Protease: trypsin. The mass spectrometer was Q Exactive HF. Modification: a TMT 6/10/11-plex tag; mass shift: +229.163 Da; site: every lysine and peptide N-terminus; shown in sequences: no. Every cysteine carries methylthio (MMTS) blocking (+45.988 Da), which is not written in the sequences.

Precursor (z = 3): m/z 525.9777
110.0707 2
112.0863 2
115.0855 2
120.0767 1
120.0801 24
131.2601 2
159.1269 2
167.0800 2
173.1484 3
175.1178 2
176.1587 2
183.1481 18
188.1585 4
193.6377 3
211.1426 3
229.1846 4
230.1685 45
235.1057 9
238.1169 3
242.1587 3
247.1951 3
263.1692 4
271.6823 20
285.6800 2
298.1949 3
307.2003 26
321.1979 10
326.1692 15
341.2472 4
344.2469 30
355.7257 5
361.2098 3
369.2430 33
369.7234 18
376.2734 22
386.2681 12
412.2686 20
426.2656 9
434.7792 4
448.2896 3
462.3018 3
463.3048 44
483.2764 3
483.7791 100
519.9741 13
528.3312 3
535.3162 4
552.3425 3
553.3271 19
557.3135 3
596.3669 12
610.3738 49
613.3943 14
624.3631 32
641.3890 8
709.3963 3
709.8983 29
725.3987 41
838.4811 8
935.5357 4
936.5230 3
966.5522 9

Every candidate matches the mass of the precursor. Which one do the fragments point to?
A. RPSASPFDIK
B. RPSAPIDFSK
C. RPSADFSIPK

Candidate B.

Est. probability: 99%
Assigned peaks: b7++ (483.7791), y3 (610.3738), tag ion (230.1685), y2 (463.3048), y4 (725.3987), b4-NH3 (624.3631), F immonium (120.0801), y1 (376.2734), b3-NH3 (553.3271), b5++ (369.7234), PI-CO internal (183.1481), PID internal (326.1692), a4 (613.3943), parent-H2O+++ (519.9741), b1 (386.2681), b4++ (321.1979), FS internal (235.1057), b6++ (426.2656), b7 (966.5522), y5 (838.4811), b4 (641.3890), y6 (935.5357), PI internal (211.1426), b8++ (557.3135), b5-NH3++ (361.2098), b1++ (193.6377), b3-H2O (552.3425), b3++ (285.6800), R-NH3 immonium (112.0863)